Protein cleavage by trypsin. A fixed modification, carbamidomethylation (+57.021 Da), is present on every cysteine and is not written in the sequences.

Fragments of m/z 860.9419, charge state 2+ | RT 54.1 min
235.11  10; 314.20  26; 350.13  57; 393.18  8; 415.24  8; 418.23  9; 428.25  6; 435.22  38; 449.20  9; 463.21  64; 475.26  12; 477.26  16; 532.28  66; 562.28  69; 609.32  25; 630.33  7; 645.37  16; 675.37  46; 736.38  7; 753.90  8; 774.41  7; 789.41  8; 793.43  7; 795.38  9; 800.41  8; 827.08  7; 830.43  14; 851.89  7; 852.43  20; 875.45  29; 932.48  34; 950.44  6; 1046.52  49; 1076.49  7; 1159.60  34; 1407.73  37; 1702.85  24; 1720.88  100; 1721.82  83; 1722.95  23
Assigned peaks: 418.23 y4, 475.26 y5 +G, 532.28 y6 +G, 645.37 y7 +L, 774.41 y8 +E, 875.45 y9 +T, 932.48 y10 +G, 1046.52 y11 +N, 1159.60 y12 +L, 235.11 b2 +AY, 350.13 b3 +D, 463.21 b4 +I, 562.28 b5 +V, 675.37 b6 +L, 789.41 b7 +N, 435.22 a4, 852.43 precursor-NH3^2+, 1720.88 precursor
Hits:
- AYDIVLNGTELGGGSVR - confident, 99%
PTMs: none
Chemical formula: C74H121N21O26
Mass error: -5.8 ppm
Matched intensity: 66%
Bonds covered: 12 of 16
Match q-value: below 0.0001
Stretches of unproven order: A1-Y2, G14-R17